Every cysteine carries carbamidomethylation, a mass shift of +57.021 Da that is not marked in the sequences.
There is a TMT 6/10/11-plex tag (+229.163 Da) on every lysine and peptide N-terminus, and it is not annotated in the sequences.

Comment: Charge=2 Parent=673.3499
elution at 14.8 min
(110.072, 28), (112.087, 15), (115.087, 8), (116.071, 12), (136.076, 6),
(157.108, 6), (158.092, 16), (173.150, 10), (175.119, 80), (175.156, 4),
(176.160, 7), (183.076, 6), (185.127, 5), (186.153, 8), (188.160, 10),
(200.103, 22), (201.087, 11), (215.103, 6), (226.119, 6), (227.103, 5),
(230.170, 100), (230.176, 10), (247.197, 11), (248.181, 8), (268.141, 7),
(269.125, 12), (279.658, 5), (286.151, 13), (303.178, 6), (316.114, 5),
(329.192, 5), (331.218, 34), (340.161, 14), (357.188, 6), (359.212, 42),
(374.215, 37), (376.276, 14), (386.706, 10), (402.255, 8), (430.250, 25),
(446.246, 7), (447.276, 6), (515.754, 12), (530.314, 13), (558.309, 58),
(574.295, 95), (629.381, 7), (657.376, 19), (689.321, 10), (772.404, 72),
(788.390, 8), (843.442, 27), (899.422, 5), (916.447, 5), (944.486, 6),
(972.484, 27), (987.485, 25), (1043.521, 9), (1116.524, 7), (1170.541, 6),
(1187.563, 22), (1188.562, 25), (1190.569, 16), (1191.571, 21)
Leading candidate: EAQVDAEAQR - 99%
PTMs: only the fixed ones; Monoisotopic mass: 1344.6836 Da; Mass error: +1.2 ppm; Bonds covered: 9 of 9; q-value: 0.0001; Organism: Homo sapiens; Stretches of unproven order: none
Marked peaks: 112.087 imm. R-NH3 | 157.108 y1-H2O | 158.092 y1-NH3 | 175.119 y1 | 183.076 int. AE-H2O | 200.103 int. AQ | 201.087 int. AE | 215.103 int. VD | 230.170 intact tag | 286.151 y2-NH3 | 303.178 y2 | 316.114 int. DAE | 331.218 a1 | 357.188 y3-NH3 | 359.212 b1 | 374.215 y3 | 402.255 a2 | 430.250 b2 | 530.314 a3 | 558.309 b3 | 574.295 y5 | 629.381 a4 | 657.376 b4 | 689.321 y6 | 772.404 b5 | 788.390 y7 | 843.442 b6 | 899.422 y8-NH3 | 916.447 y8 | 944.486 a7 | 972.484 b7 | 987.485 y9 | 1043.521 b8

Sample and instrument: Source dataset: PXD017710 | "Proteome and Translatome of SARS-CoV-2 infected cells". Organism: Homo sapiens. Proteins were proteolysed with trypsin. Instrument and fragmentation method: Q Exactive HF, HCD.